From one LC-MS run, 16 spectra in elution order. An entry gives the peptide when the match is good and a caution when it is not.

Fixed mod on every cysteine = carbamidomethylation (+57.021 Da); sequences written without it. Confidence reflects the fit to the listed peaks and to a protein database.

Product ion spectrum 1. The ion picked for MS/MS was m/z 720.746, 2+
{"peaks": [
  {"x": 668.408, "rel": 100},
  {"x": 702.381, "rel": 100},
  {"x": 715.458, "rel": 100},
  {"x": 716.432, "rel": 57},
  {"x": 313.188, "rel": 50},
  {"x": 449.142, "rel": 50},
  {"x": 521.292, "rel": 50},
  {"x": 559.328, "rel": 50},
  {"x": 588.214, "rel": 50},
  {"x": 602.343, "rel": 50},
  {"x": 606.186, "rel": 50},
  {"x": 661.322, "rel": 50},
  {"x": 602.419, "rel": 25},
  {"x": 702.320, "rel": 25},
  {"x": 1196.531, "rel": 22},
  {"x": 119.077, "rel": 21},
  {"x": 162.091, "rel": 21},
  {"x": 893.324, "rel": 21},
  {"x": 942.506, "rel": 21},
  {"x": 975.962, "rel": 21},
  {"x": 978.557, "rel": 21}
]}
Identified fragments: no ion series assigned
Proposed peptides: no reliable match
Precursor neutral mass: 1439.477 Da

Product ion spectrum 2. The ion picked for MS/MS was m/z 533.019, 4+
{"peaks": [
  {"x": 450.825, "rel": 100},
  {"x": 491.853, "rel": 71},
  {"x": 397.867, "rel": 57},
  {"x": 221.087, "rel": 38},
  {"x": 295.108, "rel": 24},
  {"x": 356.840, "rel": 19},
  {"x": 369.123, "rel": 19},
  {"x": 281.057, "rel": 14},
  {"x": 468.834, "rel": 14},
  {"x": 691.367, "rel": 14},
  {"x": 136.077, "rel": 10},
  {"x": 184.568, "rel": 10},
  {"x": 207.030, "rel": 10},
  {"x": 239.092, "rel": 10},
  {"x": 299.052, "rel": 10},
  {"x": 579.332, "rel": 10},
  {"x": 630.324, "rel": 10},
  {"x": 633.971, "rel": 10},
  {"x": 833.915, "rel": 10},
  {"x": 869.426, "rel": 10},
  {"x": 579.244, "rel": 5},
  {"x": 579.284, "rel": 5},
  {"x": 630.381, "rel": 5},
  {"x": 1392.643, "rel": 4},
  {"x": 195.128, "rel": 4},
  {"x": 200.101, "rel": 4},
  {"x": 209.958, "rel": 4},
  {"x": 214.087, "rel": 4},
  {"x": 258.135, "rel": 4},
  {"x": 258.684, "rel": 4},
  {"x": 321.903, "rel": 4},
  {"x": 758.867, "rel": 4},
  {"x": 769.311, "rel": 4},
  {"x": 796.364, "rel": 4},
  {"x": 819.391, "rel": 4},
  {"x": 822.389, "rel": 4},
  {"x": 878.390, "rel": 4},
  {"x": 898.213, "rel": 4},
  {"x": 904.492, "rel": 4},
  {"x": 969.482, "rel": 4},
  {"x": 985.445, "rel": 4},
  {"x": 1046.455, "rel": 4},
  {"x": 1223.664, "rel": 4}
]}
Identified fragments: no ion series assigned
Proposed peptides: no reliable match
Precursor neutral mass: 2128.047 Da

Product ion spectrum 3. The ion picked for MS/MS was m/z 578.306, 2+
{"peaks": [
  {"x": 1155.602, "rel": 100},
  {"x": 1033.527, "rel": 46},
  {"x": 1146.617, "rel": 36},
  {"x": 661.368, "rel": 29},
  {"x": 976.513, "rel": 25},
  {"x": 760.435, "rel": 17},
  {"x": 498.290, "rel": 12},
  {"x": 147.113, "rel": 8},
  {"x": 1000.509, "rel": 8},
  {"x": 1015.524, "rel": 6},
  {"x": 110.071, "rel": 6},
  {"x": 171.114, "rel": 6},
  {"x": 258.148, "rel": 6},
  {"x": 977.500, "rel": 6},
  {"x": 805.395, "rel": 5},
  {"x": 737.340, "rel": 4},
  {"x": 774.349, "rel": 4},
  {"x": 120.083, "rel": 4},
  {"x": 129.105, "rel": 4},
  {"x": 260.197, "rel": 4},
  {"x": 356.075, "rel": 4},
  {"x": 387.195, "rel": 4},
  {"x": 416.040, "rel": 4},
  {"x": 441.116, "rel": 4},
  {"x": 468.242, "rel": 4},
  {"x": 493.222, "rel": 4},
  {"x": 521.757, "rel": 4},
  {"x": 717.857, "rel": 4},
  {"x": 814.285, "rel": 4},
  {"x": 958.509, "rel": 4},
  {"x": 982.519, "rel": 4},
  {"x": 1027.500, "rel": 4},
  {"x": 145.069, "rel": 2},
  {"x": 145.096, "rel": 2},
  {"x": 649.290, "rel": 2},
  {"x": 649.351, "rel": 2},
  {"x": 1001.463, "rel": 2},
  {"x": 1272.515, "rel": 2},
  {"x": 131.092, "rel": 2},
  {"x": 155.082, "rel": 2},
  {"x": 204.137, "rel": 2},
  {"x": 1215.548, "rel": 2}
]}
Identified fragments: no ion series assigned
Proposed peptides: unassigned
Precursor neutral mass: 1154.597 Da

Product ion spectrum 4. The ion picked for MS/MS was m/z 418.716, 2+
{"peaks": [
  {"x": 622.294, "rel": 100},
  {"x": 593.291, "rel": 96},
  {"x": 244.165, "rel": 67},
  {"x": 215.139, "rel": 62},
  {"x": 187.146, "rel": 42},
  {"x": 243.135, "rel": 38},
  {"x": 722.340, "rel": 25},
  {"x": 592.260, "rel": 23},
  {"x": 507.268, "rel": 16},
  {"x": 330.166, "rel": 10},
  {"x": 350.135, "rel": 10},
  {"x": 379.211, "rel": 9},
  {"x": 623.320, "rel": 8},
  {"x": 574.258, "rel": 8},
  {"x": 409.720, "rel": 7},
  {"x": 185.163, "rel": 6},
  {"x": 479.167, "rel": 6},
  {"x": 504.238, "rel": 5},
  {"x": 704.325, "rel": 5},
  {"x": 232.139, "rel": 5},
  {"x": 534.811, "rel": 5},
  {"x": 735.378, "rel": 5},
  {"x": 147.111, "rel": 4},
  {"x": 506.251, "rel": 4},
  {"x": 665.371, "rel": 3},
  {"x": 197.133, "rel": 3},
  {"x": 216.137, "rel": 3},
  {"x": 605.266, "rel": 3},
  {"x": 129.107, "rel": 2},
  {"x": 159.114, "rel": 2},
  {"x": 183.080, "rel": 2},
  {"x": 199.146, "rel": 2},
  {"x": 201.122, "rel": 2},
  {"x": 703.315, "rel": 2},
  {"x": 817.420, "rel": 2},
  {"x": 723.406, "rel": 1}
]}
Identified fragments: 232.139 is y2+ | 379.211 is y3+ | 507.268 is y4+ | 622.294 is y5+ | 735.378 is y6+ | 215.139 is b2+ | 330.166 is b3+ | 605.266 is y5-NH3+ | 187.146 is a2+
Proposed peptides:
  TLDQFGR, probability 90%
Monoisotopic mass: 835.4188 Da
Intensity explained: 43%
Precursor neutral mass: 835.417 Da

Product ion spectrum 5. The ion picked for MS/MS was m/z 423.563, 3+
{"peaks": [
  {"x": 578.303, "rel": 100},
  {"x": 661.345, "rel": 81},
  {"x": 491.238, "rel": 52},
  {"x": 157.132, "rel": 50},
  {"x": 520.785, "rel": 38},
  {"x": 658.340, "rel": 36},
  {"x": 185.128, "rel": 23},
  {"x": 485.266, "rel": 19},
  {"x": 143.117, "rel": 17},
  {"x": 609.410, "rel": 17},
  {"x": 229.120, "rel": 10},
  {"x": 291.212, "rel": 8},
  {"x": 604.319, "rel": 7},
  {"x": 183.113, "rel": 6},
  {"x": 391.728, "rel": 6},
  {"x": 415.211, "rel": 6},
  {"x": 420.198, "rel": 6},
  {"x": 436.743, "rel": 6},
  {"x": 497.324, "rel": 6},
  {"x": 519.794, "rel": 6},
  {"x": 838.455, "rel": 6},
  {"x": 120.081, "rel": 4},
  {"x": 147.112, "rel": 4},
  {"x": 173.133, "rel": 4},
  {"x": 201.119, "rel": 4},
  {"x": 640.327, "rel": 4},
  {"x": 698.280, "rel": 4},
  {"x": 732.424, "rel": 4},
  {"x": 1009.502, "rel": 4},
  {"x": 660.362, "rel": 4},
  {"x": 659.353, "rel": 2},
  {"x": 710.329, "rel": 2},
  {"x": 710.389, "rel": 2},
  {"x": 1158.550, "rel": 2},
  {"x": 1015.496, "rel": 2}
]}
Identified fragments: no ion series assigned
Proposed peptides: no confident match
Precursor neutral mass: 1267.667 Da

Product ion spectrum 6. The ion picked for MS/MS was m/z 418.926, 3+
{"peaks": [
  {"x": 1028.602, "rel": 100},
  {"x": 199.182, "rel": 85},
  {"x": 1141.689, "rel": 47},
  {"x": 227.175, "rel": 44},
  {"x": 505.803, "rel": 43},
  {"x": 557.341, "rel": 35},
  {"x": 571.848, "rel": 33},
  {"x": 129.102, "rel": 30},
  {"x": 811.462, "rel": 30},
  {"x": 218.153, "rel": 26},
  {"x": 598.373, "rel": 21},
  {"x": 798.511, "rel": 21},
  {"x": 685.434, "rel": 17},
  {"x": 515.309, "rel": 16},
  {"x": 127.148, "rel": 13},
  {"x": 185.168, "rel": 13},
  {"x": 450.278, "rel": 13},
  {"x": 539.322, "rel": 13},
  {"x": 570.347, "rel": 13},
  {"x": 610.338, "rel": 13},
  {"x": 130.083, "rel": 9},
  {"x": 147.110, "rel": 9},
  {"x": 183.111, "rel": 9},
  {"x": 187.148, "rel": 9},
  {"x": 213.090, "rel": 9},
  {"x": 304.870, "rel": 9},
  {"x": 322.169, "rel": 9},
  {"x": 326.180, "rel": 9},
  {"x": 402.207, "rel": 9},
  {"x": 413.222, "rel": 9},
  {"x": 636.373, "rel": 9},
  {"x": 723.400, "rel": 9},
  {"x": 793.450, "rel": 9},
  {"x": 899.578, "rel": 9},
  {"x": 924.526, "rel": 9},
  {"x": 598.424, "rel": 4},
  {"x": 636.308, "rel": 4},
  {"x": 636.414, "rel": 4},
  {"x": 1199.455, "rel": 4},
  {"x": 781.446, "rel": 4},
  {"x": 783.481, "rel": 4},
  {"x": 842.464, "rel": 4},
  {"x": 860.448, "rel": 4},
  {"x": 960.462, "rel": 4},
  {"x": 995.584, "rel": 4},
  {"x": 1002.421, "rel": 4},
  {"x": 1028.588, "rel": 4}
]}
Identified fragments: 218.153 is y2+ | 685.434 is y6+ | 798.511 is y7+ | 450.278 is y8++ | 1028.602 is y9+ | 1141.689 is y10+ | 227.175 is b2+ | 570.347 is b5+ | 129.102 is y1-H2O+ | 539.322 is y5-H2O+ | 505.803 is y9-H2O++ | 199.182 is a2+
Proposed peptides:
  LIETLKPIEAK, probability 90%
Monoisotopic mass: 1253.7595 Da
Intensity explained: 56%
Precursor neutral mass: 1253.756 Da

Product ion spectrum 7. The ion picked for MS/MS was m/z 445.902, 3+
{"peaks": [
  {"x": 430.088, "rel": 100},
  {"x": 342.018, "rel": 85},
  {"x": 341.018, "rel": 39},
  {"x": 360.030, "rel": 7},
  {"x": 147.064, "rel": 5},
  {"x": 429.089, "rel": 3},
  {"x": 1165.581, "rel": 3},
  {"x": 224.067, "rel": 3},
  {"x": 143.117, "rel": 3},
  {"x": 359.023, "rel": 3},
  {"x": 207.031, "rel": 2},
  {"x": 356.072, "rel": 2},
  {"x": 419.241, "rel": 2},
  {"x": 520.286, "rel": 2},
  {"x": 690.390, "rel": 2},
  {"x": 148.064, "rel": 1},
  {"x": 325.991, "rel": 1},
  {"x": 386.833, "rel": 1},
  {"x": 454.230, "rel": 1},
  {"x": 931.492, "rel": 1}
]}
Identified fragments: 931.492 is y7+ | 1165.581 is y9+ | 143.117 is a2+
Proposed peptides:
  GISFKLQEEER, probability 55%
Precursor neutral mass: 1334.684 Da

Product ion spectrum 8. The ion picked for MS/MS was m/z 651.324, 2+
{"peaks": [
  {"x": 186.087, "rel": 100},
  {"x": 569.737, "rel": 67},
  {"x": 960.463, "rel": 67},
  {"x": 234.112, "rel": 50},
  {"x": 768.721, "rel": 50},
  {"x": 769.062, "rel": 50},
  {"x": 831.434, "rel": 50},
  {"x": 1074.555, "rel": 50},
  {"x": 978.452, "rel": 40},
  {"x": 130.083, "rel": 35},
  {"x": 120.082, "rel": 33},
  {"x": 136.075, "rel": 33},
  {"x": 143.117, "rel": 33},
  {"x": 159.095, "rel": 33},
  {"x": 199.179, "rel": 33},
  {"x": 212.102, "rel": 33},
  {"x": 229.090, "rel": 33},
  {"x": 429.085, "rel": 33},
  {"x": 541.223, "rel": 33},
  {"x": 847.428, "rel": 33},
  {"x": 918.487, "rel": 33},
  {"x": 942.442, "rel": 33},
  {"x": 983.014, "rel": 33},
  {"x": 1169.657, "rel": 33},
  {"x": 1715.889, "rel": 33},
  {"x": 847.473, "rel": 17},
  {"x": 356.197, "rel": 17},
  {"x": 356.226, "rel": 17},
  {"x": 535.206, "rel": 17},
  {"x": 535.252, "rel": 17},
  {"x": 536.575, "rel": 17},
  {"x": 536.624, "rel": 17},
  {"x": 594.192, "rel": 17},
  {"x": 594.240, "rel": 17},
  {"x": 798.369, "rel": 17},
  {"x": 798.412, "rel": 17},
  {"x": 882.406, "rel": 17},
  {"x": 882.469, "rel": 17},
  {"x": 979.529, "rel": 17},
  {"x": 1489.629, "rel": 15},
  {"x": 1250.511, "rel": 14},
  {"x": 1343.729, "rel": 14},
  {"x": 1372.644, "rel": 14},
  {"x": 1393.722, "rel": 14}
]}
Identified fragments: 960.463 is y8+ | 186.087 is b2+ | 798.369 is b7+ | 942.442 is y8-H2O+
Proposed peptides:
  NARNNNNNRSK, probability 50%
Precursor neutral mass: 1300.633 Da

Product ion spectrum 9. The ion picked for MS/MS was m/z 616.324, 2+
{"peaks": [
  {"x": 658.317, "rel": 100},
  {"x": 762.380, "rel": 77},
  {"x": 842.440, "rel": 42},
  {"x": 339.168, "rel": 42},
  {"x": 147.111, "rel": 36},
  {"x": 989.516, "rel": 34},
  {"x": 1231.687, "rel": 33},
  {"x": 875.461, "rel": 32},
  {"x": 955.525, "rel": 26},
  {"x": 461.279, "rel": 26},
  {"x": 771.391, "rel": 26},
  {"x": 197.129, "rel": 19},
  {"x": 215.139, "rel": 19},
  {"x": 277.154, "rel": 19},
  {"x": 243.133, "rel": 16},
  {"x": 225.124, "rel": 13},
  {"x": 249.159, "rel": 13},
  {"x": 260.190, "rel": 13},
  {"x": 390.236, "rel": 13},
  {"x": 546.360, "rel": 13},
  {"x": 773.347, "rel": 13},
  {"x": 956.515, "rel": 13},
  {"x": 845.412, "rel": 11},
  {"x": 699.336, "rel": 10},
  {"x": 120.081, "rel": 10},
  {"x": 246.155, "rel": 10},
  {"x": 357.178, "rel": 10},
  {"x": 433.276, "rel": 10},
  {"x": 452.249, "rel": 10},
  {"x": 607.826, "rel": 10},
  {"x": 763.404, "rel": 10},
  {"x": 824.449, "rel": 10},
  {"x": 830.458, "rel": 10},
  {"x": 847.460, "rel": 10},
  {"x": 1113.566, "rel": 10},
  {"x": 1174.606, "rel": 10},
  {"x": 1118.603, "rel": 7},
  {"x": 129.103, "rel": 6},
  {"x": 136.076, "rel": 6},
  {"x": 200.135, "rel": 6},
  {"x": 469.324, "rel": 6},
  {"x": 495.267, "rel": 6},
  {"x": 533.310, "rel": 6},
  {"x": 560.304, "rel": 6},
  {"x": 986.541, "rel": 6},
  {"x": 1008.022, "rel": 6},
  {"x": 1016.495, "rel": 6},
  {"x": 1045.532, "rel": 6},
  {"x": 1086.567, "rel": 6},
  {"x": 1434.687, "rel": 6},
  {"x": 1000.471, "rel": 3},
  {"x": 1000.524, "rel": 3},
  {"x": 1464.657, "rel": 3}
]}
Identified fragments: 147.111 is y1+ | 533.310 is y4+ | 762.380 is y6+ | 875.461 is y7+ | 989.516 is y8+ | 495.267 is y8++ | 243.133 is b2+ | 357.178 is b3+ | 699.336 is b6+ | 129.103 is y1-H2O+ | 225.124 is b2-H2O+ | 339.168 is b3-H2O+ | 452.249 is b4-H2O+ | 215.139 is a2+
Proposed peptides:
  ELNLNDCLLK, probability 70%
Precursor neutral mass: 1230.633 Da

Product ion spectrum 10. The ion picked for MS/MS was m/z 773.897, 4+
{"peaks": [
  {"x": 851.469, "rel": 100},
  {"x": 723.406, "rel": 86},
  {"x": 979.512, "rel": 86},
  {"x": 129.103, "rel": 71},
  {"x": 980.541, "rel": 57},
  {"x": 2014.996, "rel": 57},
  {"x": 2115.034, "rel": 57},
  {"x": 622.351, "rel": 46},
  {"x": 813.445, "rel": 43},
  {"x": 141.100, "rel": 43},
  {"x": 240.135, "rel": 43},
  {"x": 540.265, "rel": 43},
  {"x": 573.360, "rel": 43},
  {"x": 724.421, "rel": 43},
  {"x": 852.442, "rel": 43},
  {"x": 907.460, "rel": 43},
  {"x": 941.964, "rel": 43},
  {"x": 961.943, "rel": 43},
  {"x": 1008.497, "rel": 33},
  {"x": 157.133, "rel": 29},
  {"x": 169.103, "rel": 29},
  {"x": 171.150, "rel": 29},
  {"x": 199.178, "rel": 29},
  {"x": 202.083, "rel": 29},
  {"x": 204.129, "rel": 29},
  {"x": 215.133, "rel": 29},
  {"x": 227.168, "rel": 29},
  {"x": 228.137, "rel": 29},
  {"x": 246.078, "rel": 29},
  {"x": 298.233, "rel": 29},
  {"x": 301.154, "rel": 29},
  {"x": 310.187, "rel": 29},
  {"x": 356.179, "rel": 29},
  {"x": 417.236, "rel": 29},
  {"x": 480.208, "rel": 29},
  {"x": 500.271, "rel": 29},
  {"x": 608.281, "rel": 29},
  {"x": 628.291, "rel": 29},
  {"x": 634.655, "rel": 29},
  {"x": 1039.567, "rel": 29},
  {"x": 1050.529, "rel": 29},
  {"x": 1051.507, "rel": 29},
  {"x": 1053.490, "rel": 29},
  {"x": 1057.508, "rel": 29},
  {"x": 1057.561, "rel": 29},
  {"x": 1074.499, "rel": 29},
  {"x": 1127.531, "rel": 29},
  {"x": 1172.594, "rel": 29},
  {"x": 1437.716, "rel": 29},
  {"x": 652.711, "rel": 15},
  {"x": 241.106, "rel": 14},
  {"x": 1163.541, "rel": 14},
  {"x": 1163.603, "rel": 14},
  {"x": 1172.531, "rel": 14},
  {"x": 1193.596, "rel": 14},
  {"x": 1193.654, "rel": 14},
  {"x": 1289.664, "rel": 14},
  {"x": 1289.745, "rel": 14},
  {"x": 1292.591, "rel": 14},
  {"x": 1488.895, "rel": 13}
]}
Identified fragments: 622.351 is y5+ | 723.406 is y6+ | 851.469 is y7+ | 979.512 is y8+ | 907.460 is b17++ | 2014.996 is b19+ | 129.103 is y1-H2O+ | 417.236 is y7-H2O++ | 980.541 is b10-H2O+ | 941.964 is b18-H2O++ | 301.154 is internal SNV
Proposed peptides:
  SRLLDASVVGEEHYSVASNVQQTLQAYK, probability 60%
Precursor neutral mass: 3091.559 Da

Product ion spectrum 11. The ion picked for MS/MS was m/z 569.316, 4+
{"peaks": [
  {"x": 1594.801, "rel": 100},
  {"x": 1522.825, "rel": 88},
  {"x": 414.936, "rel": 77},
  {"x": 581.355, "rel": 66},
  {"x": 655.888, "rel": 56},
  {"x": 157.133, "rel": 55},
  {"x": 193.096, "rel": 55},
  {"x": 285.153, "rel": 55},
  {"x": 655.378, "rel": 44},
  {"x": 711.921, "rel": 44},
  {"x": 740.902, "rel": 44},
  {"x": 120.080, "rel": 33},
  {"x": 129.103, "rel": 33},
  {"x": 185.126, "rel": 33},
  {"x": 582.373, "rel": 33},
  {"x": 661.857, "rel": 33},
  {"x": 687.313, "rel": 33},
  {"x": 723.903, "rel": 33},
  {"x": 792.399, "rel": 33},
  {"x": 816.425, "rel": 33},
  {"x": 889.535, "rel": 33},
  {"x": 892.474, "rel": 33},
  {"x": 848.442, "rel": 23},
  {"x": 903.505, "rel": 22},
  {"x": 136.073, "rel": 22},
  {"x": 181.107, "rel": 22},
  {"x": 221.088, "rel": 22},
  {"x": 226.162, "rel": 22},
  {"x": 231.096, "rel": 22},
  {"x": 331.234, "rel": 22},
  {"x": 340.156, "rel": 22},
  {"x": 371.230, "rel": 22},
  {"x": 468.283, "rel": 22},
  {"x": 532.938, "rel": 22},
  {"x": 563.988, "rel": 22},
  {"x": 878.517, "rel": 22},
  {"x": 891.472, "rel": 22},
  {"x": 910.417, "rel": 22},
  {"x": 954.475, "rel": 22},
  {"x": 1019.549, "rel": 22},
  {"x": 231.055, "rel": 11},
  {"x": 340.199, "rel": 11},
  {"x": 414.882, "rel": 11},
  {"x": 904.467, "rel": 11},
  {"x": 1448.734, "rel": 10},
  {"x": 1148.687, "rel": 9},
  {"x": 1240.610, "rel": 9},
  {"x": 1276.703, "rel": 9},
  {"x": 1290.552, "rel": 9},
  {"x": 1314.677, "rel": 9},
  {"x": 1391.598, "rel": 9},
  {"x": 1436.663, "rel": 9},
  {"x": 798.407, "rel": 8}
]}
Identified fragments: no ion series assigned
Proposed peptides: no reliable match
Precursor neutral mass: 2273.235 Da

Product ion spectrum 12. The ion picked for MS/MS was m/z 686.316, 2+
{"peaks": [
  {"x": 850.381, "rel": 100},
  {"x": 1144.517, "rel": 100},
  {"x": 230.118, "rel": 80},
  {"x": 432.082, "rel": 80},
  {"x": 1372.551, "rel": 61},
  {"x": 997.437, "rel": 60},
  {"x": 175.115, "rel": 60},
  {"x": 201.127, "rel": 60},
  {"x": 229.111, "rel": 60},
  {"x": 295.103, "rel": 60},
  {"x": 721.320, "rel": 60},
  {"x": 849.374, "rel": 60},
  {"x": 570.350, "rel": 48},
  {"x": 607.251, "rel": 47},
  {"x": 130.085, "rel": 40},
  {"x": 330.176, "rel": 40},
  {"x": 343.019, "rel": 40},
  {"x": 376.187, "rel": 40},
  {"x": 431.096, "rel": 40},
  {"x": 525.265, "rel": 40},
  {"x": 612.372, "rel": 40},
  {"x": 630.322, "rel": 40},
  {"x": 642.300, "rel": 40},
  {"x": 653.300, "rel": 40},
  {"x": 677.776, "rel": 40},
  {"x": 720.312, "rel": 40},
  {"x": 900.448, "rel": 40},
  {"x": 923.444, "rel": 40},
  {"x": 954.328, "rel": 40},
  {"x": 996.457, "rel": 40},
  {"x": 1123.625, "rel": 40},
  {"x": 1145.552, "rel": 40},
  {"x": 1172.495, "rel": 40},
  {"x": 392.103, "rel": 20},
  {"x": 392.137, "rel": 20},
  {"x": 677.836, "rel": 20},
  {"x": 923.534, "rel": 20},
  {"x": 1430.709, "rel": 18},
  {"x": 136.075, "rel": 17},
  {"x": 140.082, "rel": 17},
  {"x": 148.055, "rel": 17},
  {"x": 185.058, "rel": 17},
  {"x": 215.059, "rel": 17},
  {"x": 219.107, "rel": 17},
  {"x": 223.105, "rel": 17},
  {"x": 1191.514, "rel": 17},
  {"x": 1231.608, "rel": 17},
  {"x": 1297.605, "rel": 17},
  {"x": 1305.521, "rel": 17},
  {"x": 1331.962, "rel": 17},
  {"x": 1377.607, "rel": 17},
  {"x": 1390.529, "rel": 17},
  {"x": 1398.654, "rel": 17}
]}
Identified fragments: no ion series assigned
Proposed peptides: not identified
Precursor neutral mass: 1370.617 Da

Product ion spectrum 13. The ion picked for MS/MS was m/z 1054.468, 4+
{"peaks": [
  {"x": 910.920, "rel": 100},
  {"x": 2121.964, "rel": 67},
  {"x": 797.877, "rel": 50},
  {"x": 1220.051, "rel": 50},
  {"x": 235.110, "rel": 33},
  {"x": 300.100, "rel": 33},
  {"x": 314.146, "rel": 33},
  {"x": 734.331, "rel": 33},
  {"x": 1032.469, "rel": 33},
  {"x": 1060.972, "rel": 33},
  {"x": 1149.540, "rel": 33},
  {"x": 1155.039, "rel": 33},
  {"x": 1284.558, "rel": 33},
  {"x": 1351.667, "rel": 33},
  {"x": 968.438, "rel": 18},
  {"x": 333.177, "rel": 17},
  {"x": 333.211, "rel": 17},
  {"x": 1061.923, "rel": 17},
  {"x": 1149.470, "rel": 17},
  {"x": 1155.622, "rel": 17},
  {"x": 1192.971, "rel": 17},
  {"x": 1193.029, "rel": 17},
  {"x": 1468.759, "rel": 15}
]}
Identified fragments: 1351.667 is y10+ | 797.877 is y12++ | 910.920 is y14++ | 1032.469 is y16++ | 1060.972 is y17++ | 235.110 is a2+
Proposed peptides:
  FDPSLEQEMKNESIEEGMGENPEQDEEEEFRPFIR, probability 60%
Precursor neutral mass: 4213.843 Da

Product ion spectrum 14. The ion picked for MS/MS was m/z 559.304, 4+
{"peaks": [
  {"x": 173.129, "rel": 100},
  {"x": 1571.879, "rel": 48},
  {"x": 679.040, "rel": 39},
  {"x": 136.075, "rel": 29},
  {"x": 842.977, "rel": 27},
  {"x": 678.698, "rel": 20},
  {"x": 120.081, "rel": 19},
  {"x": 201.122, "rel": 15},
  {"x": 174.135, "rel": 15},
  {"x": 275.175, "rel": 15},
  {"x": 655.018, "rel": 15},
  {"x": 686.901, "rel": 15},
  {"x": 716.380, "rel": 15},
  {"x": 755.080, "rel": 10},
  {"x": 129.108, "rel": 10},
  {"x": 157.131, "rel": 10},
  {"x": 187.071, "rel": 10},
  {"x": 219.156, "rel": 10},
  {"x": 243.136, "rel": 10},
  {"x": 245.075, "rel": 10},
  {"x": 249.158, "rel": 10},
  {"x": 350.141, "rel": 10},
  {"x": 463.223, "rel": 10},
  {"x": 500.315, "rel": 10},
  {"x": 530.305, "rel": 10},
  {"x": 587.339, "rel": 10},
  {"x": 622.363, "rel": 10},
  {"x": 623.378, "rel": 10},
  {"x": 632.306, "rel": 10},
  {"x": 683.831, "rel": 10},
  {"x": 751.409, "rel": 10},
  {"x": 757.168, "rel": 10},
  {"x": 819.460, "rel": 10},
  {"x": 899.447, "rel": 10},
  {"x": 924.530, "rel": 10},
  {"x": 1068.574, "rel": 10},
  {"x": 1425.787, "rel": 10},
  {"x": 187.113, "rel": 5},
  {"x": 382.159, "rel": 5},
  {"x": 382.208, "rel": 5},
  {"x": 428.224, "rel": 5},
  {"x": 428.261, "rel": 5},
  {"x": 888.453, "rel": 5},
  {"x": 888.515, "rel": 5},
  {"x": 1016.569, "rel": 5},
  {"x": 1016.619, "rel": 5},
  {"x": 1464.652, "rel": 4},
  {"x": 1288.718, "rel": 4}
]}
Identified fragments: 275.175 is y3+ | 1016.569 is y9+ | 1571.879 is y14+ | 842.977 is y15++ | 655.018 is y17+++ | 678.698 is y18+++ | 716.380 is y19+++ | 201.122 is b2+ | 243.136 is y5-H2O++ | 173.129 is a2+ | 187.071 is internal AD | 136.075 is Y immonium
Proposed peptides:
  SLADYIAELELKQKELDGAK, probability 50%
Precursor neutral mass: 2233.187 Da

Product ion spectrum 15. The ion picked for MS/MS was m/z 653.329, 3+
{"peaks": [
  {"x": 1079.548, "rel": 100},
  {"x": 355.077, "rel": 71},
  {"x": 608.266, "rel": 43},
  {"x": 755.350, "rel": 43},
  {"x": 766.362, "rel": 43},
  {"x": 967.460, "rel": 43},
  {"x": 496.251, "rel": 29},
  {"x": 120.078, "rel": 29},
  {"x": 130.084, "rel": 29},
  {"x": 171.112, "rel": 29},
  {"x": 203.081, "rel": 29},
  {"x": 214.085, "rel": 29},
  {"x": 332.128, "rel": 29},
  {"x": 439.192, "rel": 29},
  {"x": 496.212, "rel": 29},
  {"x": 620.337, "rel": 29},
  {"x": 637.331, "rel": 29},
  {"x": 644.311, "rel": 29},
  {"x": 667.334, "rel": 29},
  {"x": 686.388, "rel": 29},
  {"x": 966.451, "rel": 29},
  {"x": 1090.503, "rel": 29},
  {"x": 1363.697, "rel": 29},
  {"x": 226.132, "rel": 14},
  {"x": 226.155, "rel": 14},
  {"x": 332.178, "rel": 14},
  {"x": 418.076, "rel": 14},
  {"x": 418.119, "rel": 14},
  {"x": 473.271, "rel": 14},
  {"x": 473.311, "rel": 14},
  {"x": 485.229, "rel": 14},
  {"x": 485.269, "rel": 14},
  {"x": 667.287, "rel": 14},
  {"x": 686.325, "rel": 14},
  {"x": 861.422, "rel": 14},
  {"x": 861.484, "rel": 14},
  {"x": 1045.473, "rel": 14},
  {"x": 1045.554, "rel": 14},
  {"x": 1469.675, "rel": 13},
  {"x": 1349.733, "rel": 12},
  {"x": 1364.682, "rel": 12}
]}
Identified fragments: 496.251 is y4+ | 966.451 is y8+ | 1079.548 is y9+ | 1363.697 is y12+ | 496.212 is b4+ | 766.362 is b7+ | 130.084 is y1-NH3+ | 861.422 is b8-H2O+ | 1090.503 is b10-NH3+
Proposed peptides:
  YFNAVNGILDNQIDFSK, probability 65%
Precursor neutral mass: 1956.965 Da

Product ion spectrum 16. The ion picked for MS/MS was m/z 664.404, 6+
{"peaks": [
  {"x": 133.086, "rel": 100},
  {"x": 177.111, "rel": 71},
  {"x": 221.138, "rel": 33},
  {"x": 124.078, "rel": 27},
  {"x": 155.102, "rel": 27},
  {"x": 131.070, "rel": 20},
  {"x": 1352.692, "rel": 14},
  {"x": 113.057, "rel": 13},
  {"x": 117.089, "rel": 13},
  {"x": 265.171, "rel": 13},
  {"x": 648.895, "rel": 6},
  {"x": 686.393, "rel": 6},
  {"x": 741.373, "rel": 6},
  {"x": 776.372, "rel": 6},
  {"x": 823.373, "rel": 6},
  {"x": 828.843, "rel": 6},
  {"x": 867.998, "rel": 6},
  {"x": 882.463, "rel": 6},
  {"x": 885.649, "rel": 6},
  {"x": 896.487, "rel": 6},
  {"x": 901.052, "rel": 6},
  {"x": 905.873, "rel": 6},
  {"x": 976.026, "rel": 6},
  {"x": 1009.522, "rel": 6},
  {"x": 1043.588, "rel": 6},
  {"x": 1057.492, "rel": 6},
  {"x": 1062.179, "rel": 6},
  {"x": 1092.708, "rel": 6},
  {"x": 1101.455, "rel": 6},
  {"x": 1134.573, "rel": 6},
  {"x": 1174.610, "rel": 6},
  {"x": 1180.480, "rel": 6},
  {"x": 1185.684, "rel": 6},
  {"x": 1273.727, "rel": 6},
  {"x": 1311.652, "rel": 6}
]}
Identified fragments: no ion series assigned
Proposed peptides: unknown
Precursor neutral mass: 3980.380 Da

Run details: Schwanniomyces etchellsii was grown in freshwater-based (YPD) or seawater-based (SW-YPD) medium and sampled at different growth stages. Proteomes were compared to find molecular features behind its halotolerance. Sample details: organism: Schwanniomyces etchellsii; strain: CECT 11406; material: yeast cells. The peptides come from proteins digested with trypsin. Spectrometer: TripleTOF 6600+.